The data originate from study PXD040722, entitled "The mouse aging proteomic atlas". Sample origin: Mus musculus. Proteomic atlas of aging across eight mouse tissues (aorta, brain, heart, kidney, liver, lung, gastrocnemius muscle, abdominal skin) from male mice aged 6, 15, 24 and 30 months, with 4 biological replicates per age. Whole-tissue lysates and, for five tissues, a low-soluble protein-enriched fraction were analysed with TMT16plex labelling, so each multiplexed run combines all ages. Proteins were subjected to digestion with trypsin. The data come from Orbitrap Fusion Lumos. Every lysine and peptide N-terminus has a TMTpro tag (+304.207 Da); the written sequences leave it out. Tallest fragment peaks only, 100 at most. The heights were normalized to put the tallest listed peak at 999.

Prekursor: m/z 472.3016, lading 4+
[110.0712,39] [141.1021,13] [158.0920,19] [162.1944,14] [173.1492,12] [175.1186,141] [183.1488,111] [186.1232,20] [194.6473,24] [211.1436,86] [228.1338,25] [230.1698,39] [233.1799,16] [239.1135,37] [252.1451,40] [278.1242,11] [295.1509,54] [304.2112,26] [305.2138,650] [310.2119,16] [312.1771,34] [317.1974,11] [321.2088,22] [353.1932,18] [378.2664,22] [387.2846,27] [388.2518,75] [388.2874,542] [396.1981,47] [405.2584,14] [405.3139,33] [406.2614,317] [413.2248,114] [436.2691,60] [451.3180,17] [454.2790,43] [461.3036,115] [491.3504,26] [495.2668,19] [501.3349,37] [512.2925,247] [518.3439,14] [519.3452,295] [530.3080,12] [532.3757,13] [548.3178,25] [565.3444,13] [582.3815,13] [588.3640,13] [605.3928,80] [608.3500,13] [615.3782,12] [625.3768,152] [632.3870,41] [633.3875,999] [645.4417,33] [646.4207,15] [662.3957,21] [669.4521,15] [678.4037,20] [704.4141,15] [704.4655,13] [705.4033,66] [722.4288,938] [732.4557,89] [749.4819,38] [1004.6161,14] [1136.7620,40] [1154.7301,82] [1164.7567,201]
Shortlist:
#1 TLNVKPLVTHR, 99%
PTMs: only the fixed ones
Precursor error: +0.8 ppm
Share of listed intensity explained: 78%
Backbone bonds with an ion: 10 of 10
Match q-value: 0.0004
Protein match: Sorbitol dehydrogenase (Sord, Q64442)
Location: 315-325
Protein's organism: Mus musculus
Observed mass: 1885.177 Da
Interpreted peaks:
mz,ion
633.3875,b3
722.4288,y6
305.2138,whole tag
406.2614,b1
519.3452,b2
512.2925,y4
1164.7567,b5
625.3768,y5
175.1186,y1
413.2248,y3
183.1488,int. PL-28
732.4557,b4
211.1436,int. PL
1154.7301,y7
605.3928,a3
705.4033,y6-17
295.1509,y2-17
396.1981,y3-17
1136.7620,a5
110.0712,H immonium
239.1135,int. TH
501.3349,b2-18
312.1771,y2
491.3504,a2
228.1338,int. LN
548.3178,int. PLVTH
378.2664,a1
495.2668,y4-17
158.0920,y1-17
310.2119,int. PLV
704.4141,y6-18
646.4207,int. NVK
704.4655,a4
532.3757,int. VK
608.3500,y5-17
615.3782,b3-18